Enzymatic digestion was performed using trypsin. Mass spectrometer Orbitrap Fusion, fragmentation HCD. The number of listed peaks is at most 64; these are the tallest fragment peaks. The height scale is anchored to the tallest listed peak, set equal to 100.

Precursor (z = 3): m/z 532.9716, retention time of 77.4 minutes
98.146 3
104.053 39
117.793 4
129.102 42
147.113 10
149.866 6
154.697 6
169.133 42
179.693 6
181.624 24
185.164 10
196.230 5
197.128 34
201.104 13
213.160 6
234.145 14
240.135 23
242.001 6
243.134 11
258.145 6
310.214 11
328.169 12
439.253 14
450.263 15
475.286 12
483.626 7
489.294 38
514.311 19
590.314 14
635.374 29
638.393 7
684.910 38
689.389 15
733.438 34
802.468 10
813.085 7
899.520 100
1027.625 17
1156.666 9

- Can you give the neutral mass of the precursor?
  First m/z − 1.00728, then × 3: 1595.893 Da.

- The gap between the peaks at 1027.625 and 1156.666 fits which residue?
  The gap amounts to 129.041; the matching residue is glutamate (E) at residue mass 129.043.

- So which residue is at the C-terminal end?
  The residue is lysine (K).

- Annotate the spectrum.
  [(147.113, "y1"), (234.145, "y2"), (475.286, "y4"), (590.314, "y5"), (689.389, "y6"), (802.468, "y7"), (899.520, "y8"), (450.263, "y8(2+)"), (1027.625, "y9"), (514.311, "y9(2+)"), (1156.666, "y10"), (635.374, "y11(2+)"), (684.910, "y12(2+)"), (733.438, "y13(2+)"), (489.294, "y13(3+)"), (328.169, "b3"), (129.102, "y1-H2O"), (201.104, "a2"), (169.133, "internal-PV-CO"), (185.164, "internal-VL-CO"), (197.128, "internal-PV"), (213.160, "internal-VL"), (240.135, "internal-EK-H2O"), (243.134, "internal-LE"), (258.145, "internal-EK"), (310.214, "internal-PVL"), (439.253, "internal-PVLE"), (104.053, "imm(M)")]

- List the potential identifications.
  MPVLEKPLVDQLSK (confidence 99%)